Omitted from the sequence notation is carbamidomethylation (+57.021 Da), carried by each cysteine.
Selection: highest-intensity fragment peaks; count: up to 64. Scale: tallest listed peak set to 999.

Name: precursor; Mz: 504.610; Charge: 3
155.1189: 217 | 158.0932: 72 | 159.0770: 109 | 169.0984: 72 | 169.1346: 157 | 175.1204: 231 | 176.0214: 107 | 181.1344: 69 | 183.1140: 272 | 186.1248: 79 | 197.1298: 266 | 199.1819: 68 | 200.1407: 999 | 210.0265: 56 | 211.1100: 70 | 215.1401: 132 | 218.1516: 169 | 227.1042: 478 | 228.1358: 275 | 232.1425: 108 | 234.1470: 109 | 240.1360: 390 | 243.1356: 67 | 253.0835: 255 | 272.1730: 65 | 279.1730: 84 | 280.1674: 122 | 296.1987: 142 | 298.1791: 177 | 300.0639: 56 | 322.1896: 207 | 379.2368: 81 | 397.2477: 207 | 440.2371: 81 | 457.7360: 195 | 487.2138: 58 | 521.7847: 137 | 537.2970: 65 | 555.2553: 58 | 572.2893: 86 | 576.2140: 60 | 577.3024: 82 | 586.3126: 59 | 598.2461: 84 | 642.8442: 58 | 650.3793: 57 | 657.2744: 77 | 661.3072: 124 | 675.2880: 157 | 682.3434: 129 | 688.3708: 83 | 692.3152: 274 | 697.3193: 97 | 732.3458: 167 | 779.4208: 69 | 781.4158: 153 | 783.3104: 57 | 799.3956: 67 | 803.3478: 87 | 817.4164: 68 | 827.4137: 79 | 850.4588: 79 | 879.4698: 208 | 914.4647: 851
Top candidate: NLIEKPEDQQVAK (confidence 0.99)
Elemental formula: C65H110N18O23
Monoisotopic mass: 1510.7991 Da
Bonds covered: 6 of 12
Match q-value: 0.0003
From protein: ATPase V1 complex subunit H C-terminal domain-containing protein (733031, A0A8R2M4V1)
Location: 347-359
Organism: Bombyx mori
Residues whose order the peaks leave open: N1-L2, I3-E4, D8-V11, A12-K13
Ions assigned:
200.1407  a2
211.1100  b2-NH3
218.1516  y2
228.1358  b2
457.7360  y8²⁺
521.7847  y9²⁺
577.3024  y10-H2O²⁺
642.8442  y11²⁺
688.3708  y6
697.3193  PEDQQV internal
799.3956  y7-H2O
817.4164  y7
914.4647  y8

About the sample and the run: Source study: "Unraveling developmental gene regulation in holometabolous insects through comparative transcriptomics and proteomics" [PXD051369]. The biological material was derived from Bombyx mori. The sample: material: whole animal; time: egg, freshly laid (white); stage: egg. The proteins had been digested by trypsin. Acquisition details: instrument Orbitrap Exploris 480, fragmentation HCD.